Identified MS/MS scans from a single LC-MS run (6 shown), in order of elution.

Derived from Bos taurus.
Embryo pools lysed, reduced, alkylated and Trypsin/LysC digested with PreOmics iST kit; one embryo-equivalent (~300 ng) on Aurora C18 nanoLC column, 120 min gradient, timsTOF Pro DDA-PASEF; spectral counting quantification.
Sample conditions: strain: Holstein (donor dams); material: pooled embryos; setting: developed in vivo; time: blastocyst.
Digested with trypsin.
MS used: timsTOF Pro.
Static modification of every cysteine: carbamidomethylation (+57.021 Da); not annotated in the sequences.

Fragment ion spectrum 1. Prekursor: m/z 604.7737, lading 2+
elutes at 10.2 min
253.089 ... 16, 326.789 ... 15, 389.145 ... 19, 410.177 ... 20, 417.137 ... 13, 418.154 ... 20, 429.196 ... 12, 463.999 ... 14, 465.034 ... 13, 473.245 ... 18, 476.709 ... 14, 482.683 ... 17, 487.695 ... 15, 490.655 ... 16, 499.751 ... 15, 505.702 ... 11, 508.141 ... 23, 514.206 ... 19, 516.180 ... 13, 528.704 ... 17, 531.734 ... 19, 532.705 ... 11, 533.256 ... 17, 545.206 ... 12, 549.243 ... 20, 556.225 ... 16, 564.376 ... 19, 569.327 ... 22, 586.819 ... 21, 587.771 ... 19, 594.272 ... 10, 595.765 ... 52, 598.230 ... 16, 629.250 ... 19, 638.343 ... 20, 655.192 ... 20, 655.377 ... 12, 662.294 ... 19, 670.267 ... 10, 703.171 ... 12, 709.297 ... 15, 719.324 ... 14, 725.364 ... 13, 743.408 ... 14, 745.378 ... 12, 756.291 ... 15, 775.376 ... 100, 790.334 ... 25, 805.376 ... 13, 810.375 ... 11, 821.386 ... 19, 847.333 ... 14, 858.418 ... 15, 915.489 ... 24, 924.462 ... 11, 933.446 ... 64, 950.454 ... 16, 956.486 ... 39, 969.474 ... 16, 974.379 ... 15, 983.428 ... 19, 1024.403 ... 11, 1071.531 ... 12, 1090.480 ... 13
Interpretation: QM[Oxidation]GTLEDAEAK
Certainty: probable
Precursor error: -5.1 ppm
Bonds covered: 4 of 10
Precursor neutral mass: 1207.533 Da
Order not shown by the fragments: Q1-M2, G3-T4, D7-K11
Fragment assignments:
m/z 533.256: y5
m/z 662.294: y6 +E
m/z 775.376: y7 +L
m/z 933.446: y9 +GT
m/z 858.418: y8-H2O
m/z 531.734: y10-H2O++
m/z 417.137: b4-NH3
m/z 974.379: b9-NH3
m/z 595.765: p-H2O++
m/z 429.196: int(LEDA)

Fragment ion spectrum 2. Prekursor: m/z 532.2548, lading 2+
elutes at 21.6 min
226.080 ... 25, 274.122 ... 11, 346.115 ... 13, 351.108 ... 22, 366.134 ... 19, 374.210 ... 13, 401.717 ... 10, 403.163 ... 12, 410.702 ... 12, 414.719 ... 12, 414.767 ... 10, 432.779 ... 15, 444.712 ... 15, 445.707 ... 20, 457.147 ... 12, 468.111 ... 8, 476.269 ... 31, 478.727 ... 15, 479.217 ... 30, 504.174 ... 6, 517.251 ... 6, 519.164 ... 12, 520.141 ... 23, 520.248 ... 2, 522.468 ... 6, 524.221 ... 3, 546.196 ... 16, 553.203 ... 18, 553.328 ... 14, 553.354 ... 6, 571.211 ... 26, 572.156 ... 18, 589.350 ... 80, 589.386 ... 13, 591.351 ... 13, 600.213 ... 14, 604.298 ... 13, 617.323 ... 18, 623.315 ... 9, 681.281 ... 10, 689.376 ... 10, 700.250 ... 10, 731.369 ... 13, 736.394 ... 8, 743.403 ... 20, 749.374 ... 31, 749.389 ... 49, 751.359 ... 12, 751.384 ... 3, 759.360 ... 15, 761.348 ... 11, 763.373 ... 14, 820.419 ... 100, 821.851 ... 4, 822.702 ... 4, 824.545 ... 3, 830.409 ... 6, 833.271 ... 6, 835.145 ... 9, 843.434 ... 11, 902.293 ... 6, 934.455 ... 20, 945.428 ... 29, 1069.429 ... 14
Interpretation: ENACLELSK
Certainty: confident
Precursor error: -6.1 ppm
Bonds covered: 5 of 8
Precursor neutral mass: 1062.495 Da
Order not shown by the fragments: E6-K9
Fragment assignments:
m/z 476.269: y4
m/z 589.350: y5 +L
m/z 749.389: y6 +C
m/z 820.419: y7 +A
m/z 934.455: y8 +N
m/z 731.369: y6-H2O
m/z 401.717: y7-H2O++
m/z 226.080: b2-H2O
m/z 457.147: b4-H2O
m/z 571.211: b5-NH3
m/z 700.250: b6-NH3
m/z 346.115: int(NAC)
m/z 403.163: int(CLE)

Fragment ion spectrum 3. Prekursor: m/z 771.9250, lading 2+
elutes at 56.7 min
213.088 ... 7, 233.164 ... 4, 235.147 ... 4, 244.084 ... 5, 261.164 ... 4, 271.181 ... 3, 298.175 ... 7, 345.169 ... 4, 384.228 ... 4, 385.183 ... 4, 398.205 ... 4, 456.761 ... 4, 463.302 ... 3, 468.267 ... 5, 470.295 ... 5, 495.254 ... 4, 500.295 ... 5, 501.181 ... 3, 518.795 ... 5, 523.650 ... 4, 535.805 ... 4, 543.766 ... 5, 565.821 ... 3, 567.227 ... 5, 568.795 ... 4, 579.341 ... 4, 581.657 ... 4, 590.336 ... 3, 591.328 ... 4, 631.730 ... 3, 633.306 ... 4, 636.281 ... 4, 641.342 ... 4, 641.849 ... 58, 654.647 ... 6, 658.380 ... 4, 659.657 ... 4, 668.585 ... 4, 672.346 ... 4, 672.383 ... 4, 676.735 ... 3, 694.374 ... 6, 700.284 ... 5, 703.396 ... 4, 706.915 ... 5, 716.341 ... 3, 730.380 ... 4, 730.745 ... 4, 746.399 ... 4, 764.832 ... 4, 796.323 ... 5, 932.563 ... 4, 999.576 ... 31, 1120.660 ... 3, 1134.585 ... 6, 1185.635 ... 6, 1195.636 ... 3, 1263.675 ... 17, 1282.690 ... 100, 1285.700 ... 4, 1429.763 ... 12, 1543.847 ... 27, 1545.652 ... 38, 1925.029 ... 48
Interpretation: LFPDAPLSLEANKK
Certainty: probable
Precursor error: -6.4 ppm
Bonds covered: 5 of 13
Precursor neutral mass: 1541.835 Da
Order not shown by the fragments: P6-K14
Fragment assignments:
m/z 999.576: y9
m/z 500.295: y9++
m/z 535.805: y10++ +A
m/z 1185.635: y11 +D
m/z 1282.690: y12 +P
m/z 641.849: y12++
m/z 1429.763: y13 +F
m/z 261.164: b2 +LF
m/z 233.164: a2
m/z 298.175: int(PLS)

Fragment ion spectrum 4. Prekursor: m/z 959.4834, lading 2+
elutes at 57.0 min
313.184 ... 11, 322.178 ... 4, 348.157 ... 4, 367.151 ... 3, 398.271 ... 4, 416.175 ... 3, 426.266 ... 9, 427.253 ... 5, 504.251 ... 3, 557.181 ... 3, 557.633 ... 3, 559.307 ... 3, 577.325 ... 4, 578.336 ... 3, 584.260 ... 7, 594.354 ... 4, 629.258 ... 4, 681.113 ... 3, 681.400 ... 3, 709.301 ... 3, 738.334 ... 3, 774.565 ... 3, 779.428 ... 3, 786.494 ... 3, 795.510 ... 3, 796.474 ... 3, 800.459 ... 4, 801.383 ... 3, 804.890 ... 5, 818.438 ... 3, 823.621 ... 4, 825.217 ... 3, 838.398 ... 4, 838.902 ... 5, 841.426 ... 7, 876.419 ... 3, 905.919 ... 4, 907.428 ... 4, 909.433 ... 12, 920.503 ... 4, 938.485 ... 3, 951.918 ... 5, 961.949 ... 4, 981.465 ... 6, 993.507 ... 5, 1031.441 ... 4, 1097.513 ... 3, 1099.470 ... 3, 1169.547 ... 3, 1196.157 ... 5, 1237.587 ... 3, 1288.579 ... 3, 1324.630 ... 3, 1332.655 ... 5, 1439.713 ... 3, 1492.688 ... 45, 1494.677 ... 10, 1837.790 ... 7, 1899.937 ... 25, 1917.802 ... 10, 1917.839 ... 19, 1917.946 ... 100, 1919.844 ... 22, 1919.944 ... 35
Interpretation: QLALPASEQAATQESAFR
Certainty: probable
Precursor error: -3.6 ppm
Bonds covered: 8 of 17
Precursor neutral mass: 1916.952 Da
Order not shown by the fragments: Q1-L2, P5-A6, E8-Q9, T12-R18
Fragment assignments:
m/z 838.398: y7
m/z 909.433: y8 +A
m/z 1237.587: y11 +EQA
m/z 1492.688: y14 +PAS
m/z 838.902: y16++ +AL
m/z 313.184: b3 +QLA
m/z 426.266: b4 +L
m/z 594.354: b6 +PA
m/z 938.485: b9 +SEQ
m/z 738.334: y14-NH3++
m/z 577.325: b6-NH3
m/z 398.271: a4
m/z 1917.946: p
m/z 416.175: int(ASEQ)
m/z 584.260: int(PASEQA)

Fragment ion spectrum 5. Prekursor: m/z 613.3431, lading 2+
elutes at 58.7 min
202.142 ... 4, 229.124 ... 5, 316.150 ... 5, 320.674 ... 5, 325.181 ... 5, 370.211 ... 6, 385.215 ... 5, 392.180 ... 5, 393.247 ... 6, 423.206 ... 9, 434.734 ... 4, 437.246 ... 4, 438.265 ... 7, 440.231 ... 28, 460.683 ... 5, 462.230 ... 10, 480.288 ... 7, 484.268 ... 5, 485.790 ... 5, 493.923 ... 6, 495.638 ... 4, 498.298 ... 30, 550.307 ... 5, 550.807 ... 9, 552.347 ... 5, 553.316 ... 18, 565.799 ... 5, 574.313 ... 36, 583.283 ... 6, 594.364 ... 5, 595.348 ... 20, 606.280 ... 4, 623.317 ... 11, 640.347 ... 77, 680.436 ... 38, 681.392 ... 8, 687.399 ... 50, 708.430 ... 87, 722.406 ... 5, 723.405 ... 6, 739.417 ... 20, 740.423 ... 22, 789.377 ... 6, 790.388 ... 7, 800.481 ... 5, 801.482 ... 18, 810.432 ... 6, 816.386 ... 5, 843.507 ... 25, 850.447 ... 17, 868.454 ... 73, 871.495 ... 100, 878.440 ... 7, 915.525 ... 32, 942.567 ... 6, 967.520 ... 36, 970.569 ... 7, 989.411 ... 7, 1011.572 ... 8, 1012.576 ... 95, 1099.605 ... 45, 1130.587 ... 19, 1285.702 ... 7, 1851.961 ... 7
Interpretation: RGPQRGASLQR
Certainty: probable
Precursor error: -6.8 ppm
Bonds covered: 5 of 10
Precursor neutral mass: 1224.672 Da
Order not shown by the fragments: R1-G2, Q4-R5, G6-A7, L9-R11
Fragment assignments:
m/z 915.525: y8
m/z 1012.576: y9 +P
m/z 595.348: b5
m/z 723.405: b7 +GA
m/z 810.432: b8 +S

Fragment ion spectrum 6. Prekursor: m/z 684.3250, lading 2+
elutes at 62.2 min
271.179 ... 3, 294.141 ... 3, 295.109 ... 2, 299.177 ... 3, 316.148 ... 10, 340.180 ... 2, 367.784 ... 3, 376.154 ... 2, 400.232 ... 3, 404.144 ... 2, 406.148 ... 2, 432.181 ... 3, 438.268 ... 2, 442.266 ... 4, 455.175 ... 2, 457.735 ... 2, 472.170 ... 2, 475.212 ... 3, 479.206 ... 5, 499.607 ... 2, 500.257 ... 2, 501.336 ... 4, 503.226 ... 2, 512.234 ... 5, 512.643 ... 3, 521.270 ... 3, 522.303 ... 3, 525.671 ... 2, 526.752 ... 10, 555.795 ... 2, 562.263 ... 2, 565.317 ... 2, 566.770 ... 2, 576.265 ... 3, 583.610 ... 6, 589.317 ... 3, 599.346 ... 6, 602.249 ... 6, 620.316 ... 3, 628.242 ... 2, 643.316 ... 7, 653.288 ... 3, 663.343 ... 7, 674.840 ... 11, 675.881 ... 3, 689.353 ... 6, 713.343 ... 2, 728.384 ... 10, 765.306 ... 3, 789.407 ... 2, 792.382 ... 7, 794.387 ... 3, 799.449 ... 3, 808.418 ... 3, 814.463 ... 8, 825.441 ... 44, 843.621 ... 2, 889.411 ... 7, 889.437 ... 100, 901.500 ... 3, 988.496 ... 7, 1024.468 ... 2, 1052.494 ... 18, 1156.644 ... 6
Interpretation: SDIYPELM[Oxidation]DLR
Certainty: probable
Precursor error: -6.2 ppm
Bonds covered: 4 of 10
Precursor neutral mass: 1366.635 Da
Order not shown by the fragments: S1-I3, L7-R11
Fragment assignments:
m/z 663.343: y5
m/z 792.382: y6 +E
m/z 889.437: y7 +P
m/z 1052.494: y8 +Y
m/z 526.752: y8++
m/z 316.148: b3 +SDI
m/z 479.206: b4 +Y
m/z 576.265: b5 +P
m/z 271.179: y2-NH3
m/z 599.346: y5-CH4SO
m/z 728.384: y6-CH4SO
m/z 825.441: y7-CH4SO
m/z 988.496: y8-CH4SO
m/z 340.180: int(PEL)